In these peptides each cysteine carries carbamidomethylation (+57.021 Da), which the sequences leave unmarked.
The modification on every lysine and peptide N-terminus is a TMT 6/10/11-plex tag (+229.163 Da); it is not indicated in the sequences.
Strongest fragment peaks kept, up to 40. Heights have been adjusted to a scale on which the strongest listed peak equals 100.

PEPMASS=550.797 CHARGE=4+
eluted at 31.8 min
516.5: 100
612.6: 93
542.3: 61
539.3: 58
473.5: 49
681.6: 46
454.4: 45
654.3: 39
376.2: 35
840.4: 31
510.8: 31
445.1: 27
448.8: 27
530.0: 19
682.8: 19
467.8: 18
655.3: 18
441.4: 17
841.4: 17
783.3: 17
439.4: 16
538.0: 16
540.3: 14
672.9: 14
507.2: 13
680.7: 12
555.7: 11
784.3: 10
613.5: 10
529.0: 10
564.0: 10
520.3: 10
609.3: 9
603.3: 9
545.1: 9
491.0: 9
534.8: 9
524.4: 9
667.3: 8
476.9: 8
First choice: none found
Neutral mass: 2199.159 Da

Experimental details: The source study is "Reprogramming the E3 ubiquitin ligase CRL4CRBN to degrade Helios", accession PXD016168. organism=Homo sapiens. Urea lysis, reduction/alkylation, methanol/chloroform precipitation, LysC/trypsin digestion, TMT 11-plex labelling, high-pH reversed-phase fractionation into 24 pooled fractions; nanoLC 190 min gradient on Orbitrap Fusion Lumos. Protease for the digest: trypsin. MS instrument: Orbitrap Fusion Lumos | fragmentation: CID. Fragment m/z values are accurate only to about 0.5.